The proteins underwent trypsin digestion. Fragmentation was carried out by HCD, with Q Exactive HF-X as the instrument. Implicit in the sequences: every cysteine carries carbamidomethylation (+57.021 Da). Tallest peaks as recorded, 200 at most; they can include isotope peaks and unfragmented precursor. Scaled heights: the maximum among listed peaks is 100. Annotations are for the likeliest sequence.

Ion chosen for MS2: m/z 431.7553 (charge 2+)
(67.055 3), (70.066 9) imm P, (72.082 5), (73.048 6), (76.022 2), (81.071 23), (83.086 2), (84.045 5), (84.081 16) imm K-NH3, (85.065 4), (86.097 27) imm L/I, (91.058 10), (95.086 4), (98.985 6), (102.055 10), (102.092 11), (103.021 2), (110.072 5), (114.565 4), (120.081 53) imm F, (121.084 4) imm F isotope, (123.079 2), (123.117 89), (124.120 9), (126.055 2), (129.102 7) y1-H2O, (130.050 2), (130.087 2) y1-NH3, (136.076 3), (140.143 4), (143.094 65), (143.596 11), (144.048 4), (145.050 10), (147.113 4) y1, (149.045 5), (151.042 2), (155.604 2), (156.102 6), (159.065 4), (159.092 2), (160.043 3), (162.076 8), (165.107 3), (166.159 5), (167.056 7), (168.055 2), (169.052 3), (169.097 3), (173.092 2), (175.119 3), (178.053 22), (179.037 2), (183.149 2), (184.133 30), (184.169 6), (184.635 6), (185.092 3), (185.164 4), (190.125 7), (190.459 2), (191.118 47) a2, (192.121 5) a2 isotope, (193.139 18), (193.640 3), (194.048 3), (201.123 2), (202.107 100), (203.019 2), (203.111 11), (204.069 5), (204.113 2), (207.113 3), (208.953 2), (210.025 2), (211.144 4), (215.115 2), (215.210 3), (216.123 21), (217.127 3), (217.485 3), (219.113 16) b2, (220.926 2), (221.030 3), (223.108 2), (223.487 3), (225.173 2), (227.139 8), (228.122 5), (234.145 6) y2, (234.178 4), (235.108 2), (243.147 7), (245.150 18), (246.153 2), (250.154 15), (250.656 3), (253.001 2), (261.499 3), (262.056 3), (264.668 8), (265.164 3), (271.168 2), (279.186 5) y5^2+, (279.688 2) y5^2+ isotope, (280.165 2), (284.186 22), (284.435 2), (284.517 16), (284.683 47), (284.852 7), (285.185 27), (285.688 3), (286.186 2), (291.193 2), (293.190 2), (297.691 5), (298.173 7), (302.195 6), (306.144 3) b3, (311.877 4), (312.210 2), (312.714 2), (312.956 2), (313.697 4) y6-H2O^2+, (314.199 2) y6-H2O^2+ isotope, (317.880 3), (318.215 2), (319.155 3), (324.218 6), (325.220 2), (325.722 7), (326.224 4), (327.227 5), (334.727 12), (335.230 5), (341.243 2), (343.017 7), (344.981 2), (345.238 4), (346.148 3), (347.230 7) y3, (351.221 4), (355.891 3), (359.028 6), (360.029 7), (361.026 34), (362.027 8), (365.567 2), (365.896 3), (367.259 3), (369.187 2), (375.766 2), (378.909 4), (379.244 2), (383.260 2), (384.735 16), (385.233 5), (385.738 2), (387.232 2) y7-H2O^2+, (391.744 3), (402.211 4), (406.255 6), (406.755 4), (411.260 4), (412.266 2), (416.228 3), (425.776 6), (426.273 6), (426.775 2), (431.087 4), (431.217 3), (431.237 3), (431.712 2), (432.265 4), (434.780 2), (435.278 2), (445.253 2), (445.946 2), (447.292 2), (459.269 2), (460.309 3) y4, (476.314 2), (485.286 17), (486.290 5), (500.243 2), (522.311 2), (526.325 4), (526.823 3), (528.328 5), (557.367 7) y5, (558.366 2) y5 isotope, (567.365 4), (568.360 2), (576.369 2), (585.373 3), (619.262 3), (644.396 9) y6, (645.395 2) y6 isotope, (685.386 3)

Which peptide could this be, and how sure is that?
1. AFSPLLSK (confidence 98%)

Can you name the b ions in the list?
b2 and b3.

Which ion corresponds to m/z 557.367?
m/z 557.367: y5, the last 5 residues (PLLSK), charge 1+.

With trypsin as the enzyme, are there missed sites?
Zero missed sites.